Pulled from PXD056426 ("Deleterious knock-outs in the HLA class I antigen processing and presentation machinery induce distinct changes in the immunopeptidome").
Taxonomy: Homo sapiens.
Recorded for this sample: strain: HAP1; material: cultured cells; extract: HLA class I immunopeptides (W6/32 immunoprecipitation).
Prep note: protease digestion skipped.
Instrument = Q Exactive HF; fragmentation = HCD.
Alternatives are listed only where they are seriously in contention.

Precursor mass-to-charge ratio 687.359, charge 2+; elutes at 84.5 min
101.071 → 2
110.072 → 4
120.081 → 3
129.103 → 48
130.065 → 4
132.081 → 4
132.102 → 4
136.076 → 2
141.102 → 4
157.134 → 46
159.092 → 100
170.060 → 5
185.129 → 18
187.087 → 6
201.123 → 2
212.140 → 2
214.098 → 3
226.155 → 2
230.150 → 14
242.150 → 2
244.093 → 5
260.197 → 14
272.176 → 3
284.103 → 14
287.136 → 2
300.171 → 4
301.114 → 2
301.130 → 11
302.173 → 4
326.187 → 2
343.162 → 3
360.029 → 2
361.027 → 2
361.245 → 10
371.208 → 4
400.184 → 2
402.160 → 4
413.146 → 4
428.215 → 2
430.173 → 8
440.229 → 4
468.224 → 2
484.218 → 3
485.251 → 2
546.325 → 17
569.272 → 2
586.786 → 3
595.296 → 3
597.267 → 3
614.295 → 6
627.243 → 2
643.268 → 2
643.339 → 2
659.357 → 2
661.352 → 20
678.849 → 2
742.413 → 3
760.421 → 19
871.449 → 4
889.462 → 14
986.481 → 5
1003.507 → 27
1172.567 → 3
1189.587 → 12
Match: ALWNEVDGQTKL
Match confidence: 0.99
Formula: C61H96N16O20 | Monoisotopic mass: 1372.6987 Da | Cleavages seen: 9 of 11 | Source protein: WD repeat-containing protein 44 (WDR44, Q5JSH3) | Position in protein: 683-694 | Neutral mass: 1372.703 Da | Residues the ladder does not order: A1-L2, G8-Q9
Assignments: 159.092 is imm(W); 157.134 is a2; 1003.507 is y9; 661.352 is y6; 760.421 is y7; 185.129 is b2; 546.325 is y5; 260.197 is y2; 230.150 is int TK; 889.462 is y8; 1189.587 is y10; 301.130 is int WN; 361.245 is y3; 430.173 is int WNE; 614.295 is b5; 244.093 is int NE; 986.481 is y9-NH3; 300.171 is int LW; 871.449 is y8-H2O; 371.208 is b3; 132.102 is y1; 402.160 is int DGQT; 272.176 is int LW-CO; 597.267 is b5-NH3; 742.413 is y7-H2O; 586.786 is y10-NH3++; 343.162 is int NEV; 1172.567 is y10-NH3; 595.296 is y10++; 400.184 is int VDGQ; 101.071 is imm(Q); 212.140 is int TK-H2O; 468.224 is b4-NH3; 485.251 is b4; 643.339 is y6-H2O; 301.114 is int DGQ; 678.849 is p-NH3++; 287.136 is int GQT